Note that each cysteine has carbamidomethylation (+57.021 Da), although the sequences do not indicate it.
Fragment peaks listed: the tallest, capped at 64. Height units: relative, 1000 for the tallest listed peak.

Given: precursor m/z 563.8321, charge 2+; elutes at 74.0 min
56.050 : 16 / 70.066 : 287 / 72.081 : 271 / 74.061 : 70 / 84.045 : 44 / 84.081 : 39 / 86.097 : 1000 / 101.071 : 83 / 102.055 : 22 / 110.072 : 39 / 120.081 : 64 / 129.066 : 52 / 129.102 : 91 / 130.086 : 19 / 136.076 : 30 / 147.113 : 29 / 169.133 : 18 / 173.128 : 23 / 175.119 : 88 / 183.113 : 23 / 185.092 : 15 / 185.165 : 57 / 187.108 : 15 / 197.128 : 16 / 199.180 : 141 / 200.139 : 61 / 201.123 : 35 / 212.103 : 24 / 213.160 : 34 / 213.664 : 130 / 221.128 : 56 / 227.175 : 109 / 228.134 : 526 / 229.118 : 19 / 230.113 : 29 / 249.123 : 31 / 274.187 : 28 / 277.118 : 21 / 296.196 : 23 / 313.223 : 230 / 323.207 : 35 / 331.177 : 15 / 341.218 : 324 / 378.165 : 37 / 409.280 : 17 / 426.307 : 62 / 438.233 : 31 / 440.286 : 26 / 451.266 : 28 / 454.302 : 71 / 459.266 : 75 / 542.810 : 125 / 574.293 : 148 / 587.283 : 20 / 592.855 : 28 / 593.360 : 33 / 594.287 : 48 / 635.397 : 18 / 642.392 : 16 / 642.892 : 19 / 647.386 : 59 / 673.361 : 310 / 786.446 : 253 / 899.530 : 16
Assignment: GGLIIVDNAVR
Certainty: 99%
Lower-ranked matches: none in contention
Formula: C49H87N15O15 | Precursor error: -0.9 ppm | Share of listed intensity explained: 67% | Backbone bonds with an ion: 7 of 10 | Order not fixed by the main ion series: G1-L3, N8-A9
Ions assigned: 72.081 -> imm(V); 86.097 -> imm(L/I); 175.119 -> y1; 185.165 -> IV-CO internal; 199.180 -> LI-CO internal; 200.139 -> a3; 213.160 -> IV internal; 227.175 -> LI internal; 228.134 -> b3; 274.187 -> y2; 313.223 -> a4; 323.207 -> b4-H2O; 341.218 -> b4; 426.307 -> a5; 454.302 -> b5; 459.266 -> y4; 574.293 -> y5; 673.361 -> y6; 786.446 -> y7; 899.530 -> y8

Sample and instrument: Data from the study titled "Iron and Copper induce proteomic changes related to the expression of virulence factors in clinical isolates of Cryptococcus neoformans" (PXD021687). The sample material stems from Cryptococcus neoformans VNI. Conditions of this sample: strain: clinical isolate 2807 (VNI); material: cytoplasmic protein extract of yeast cells; medium: minimal medium. Protein cleavage by trypsin. The mass spectrometer was Q Exactive HF.